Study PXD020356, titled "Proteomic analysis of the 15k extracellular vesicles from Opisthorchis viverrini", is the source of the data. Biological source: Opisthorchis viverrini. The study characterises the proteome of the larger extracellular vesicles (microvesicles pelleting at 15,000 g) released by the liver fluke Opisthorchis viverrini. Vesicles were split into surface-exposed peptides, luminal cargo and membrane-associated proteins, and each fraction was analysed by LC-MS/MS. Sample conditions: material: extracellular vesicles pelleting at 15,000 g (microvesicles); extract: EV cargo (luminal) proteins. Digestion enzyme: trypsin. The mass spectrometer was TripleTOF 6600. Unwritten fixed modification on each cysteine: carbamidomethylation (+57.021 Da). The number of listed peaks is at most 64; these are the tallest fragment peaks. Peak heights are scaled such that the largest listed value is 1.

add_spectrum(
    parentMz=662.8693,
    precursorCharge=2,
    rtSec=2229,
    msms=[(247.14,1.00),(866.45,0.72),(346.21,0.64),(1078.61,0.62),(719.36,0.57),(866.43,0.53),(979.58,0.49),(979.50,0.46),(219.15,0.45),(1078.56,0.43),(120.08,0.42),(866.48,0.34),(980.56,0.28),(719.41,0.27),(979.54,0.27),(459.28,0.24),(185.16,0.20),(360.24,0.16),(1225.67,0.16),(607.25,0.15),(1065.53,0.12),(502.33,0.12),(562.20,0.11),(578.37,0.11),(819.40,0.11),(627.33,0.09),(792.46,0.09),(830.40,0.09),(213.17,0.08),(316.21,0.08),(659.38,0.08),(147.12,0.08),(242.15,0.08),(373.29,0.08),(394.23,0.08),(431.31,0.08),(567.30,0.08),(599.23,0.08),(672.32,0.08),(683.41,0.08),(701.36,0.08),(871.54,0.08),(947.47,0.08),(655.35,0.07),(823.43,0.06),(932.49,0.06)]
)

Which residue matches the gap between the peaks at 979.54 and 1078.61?
The difference is 99.07, which corresponds to valine (V), residue mass 99.07.

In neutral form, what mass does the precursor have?
1323.724 Da, which is the difference m/z − 1.00728 multiplied by 2.

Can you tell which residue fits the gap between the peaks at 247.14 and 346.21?
The step is 99.07; valine (V) has residue mass 99.07 and matches it.

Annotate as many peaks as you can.
502.33 (y4), 719.36 (y6 +GC), 866.45 (y7 +F), 979.54 (y8 +L), 1078.61 (y9 +V), 1225.67 (y10 +F), 247.14 (b2 +VF), 346.21 (b3 +V), 823.43 (b7), 1065.53 (b9 +EI), 701.36 (y6-H2O), 219.15 (a2)

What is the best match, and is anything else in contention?
VFVLFGCEILK (prob. 99%)

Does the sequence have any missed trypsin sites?
The peptide contains none.

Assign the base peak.
mz=247.14; ion=b2; description=the first 2 residues (VF), charge 1+

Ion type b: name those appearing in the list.
b2, b3, b7 and b9.

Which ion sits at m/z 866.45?
m/z 866.45 = y7; the last 7 residues (FGCEILK), charge 1+.